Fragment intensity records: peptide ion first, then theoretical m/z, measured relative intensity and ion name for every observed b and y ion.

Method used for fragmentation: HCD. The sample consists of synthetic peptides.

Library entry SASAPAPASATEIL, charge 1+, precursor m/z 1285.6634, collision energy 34
132.102[2] y1
159.076[40] b2
245.186[13] y2
246.108[30] b3
317.146[32] b4
414.198[55] b5
485.235[53] b6
582.288[25] b7
653.325[29] b8
740.357[13] b9
801.435[100] y8
811.394[10] b10
872.472[6] y9
912.442[4] b11
969.525[39] y10
1040.562[6] y11
1041.485[6] b12
1154.569[3] b13

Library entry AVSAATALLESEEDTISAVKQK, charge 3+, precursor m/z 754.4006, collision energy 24
147.113[6] y1
171.113[33] b2
258.145[7] b3
400.219[8] b5
403.266[6] y3
572.304[4] b7
660.404[6] y6
667.844[6] y12²⁺
732.365[14] y13²⁺
788.907[17] y14²⁺
845.449[24] y15²⁺
880.967[23] y16²⁺
931.491[44] y17²⁺
967.010[30] y18²⁺
1002.528[17] y19²⁺
1046.044[100] y20²⁺

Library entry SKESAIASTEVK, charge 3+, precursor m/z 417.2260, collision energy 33
147.113[38] y1
173.092[5] b3²⁺
216.134[17] b2
238.639[3] y4²⁺
246.181[62] y2
282.155[4] y5²⁺
308.669[3] b6²⁺
345.177[8] b3
375.224[12] y3
432.209[13] b4
476.271[37] y4
503.246[100] b5
563.304[78] y5
616.330[42] b6
634.341[96] y6
687.367[2] b7
747.425[5] y7

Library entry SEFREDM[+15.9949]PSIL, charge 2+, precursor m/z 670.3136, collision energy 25
132.102[6] y1
217.082[11] b2
245.186[24] y2
332.218[1] y3
364.150[2] b3
382.664[1] b6²⁺
429.271[33] y4
456.182[29] b7²⁺
504.708[10] b8²⁺
520.251[3] b4
548.224[66] b9²⁺
562.276[1] y9²⁺
576.306[2] y5
604.766[27] b10²⁺
649.294[2] b5
764.321[15] b6
820.376[1] y7
911.356[100] b7
976.477[2] y8
1008.409[1] b8
1095.441[40] b9
1123.545[4] y9
1208.525[13] b10

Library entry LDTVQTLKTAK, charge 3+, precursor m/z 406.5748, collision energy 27
147.113[13] y1
218.150[7] y2
229.118[33] b2
280.692[1] y5²⁺
319.198[16] y3
330.166[3] b3
331.216[2] y6²⁺
395.245[24] y7²⁺
444.779[33] y8²⁺
447.293[15] y4
450.263[1] b8²⁺
495.303[63] y9²⁺
536.306[1] b10²⁺
552.817[100] y10²⁺
560.377[17] y5
658.341[1] b6
661.424[55] y6
789.483[72] y7
888.551[13] y8

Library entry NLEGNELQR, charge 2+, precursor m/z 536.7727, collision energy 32
175.119[12] y1
228.134[38] b2
303.178[9] y2
330.177[1] y5²⁺
357.177[15] b3
358.688[1] y6²⁺
414.198[2] b4
416.262[12] y3
423.209[1] y7²⁺
479.751[2] y8²⁺
545.304[7] y4
657.284[1] b6
659.347[7] y5
716.369[74] y6
770.368[1] b7
845.411[100] y7
958.495[2] y8

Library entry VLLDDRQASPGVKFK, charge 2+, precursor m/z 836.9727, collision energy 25
147.113[5] y1
213.160[13] b2
294.181[27] y2
422.276[34] y3
559.327[24] y10²⁺
576.804[9] b11²⁺
616.841[62] y11²⁺
626.338[5] b12²⁺
674.354[7] y12²⁺
675.419[34] y6
712.399[5] b6
730.896[15] y13²⁺
762.451[12] y7
763.920[100] b14²⁺
787.438[7] y14²⁺
833.488[4] y8
840.457[6] b7
911.495[15] b8
961.547[4] y9
998.527[60] b9
1152.601[12] b11
1251.669[62] b12
1379.764[24] b13

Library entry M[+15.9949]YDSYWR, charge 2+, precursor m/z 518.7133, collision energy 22
175.119[14] y1
311.106[32] b2
361.198[23] y2
426.133[16] b3
445.196[1] y6²⁺
513.165[7] b4
524.262[18] y3
611.294[44] y4
676.228[2] b5
726.321[100] y5
862.308[1] b6
889.384[22] y6

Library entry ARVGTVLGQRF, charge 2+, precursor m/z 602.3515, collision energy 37
166.086[19] y1
228.146[44] b2
292.679[2] b6²⁺
322.187[10] y2
327.214[7] b3
349.221[3] b7²⁺
384.235[4] b4
450.246[15] y3
485.283[19] b5
488.782[1] y9²⁺
507.267[36] y4
519.812[41] b10²⁺
566.833[10] y10²⁺
584.352[71] b6
620.352[49] y5
697.436[63] b7
719.420[35] y6
754.457[43] b8
820.468[21] y7
877.489[100] y8
882.516[31] b9
976.557[88] y9